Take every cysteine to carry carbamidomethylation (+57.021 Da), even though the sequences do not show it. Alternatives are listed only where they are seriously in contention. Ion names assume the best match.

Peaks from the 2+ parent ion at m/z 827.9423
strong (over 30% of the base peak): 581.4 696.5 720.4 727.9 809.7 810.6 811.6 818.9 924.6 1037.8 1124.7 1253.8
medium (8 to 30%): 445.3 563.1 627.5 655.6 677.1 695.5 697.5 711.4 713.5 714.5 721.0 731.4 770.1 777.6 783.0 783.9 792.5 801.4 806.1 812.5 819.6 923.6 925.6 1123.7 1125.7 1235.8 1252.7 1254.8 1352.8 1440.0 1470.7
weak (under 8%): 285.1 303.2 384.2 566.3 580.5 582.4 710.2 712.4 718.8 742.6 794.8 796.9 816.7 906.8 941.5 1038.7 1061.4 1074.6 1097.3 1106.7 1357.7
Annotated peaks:
- 445.3: y3 +FIR(+10)
- 581.4: y4 +K(+8)
- 696.5: y5 +D
- 811.6: y6 +D
- 924.6: y7 +L
- 1037.8: y8 +L
- 1124.7: y9 +S
- 563.1: y9++
- 1253.8: y10 +E
- 627.5: y10++
- 1352.8: y11 +V
- 677.1: y11++
- 1440.0: y12 +S
- 720.4: y12++
- 777.6: y13++ +N
- 303.2: b3 +TNS
- 731.4: b7
- 1074.6: b10 +LDD
- 1357.7: b12 +K(+8)F
- 1470.7: b13 +I
- 906.8: y7-H2O
- 1106.7: y9-H2O
- 1235.8: y10-H2O
- 285.1: b3-H2O
- 384.2: b4-H2O
- 713.5: b7-H2O
- 941.5: b9-H2O
- 818.9: parent-H2O++
- 582.4: y4 isotope
- 697.5: y5 isotope
- 812.5: y6 isotope
- 925.6: y7 isotope
- 1038.7: y8 isotope
- 1125.7: y9 isotope
- 1254.8: y10 isotope
Putative peptide: TNSVESLLDDK(+8)FIR(+10) (0.99)
Modified residues: a heavy SILAC label on K11 and a heavy SILAC label on R14; Precursor error: +0.5 ppm; Matched intensity: 64%; Bonds covered: 13 of 13; From protein: Probable glycine dehydrogenase (decarboxylating) subunit 2 (gcvPB, A6QH79); Organism: Staphylococcus aureus; Neutral mass: 1653.870 Da; Stretches of unproven order: none

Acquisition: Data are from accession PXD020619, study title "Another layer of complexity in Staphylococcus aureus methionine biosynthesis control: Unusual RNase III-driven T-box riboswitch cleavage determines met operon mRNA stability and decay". The sample comes from Staphylococcus aureus subsp. aureus str. Newman. The protease used was trypsin. Peptide fragmentation: CID. Fragment m/z values are accurate only to about 0.5.